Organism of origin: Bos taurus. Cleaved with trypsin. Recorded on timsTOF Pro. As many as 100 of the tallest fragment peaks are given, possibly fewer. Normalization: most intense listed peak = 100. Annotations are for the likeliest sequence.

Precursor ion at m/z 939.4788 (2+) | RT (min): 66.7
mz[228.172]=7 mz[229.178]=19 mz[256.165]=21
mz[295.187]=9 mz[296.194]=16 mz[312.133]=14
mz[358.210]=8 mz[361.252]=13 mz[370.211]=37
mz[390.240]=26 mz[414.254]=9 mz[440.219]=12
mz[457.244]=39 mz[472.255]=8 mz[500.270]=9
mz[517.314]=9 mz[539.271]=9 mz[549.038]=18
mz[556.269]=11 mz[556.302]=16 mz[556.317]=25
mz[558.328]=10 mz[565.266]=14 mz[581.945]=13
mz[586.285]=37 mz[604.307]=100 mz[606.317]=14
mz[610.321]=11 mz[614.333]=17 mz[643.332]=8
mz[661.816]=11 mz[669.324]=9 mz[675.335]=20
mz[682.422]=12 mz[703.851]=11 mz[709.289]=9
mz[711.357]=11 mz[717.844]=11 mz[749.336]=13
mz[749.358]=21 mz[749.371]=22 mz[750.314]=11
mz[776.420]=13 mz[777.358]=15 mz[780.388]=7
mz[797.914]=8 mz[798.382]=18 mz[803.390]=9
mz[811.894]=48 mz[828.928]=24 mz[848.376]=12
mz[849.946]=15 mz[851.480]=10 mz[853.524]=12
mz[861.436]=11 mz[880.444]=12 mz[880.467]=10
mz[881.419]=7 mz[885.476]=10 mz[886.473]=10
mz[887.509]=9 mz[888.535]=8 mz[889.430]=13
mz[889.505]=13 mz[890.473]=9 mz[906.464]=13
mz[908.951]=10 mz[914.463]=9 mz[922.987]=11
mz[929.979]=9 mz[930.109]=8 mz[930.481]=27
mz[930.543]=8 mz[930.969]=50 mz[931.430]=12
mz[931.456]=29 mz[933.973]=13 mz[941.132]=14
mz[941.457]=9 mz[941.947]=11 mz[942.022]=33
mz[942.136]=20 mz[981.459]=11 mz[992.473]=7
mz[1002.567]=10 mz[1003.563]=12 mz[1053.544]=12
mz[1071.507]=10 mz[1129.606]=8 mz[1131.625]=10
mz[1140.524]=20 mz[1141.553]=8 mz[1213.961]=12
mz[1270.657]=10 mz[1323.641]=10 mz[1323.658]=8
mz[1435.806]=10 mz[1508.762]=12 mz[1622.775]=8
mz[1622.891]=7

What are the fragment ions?
  228.17 a2
  256.17 b2
  370.21 b3
  440.22 y3-NH3
  457.24 y3
  556.32 y4
  586.29 b5
  749.34 b6
  803.39 y13-NH3++
  811.89 y13++
  861.44 y14++
  887.51 y7
  930.48 precursor-H2O++
  930.97 precursor-NH3++
  1129.61 y9
  1508.76 y12
  1622.78 y13

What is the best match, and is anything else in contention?
[Carbamidomethyl]-VVNTDYNQFAIVYFK, probability 90%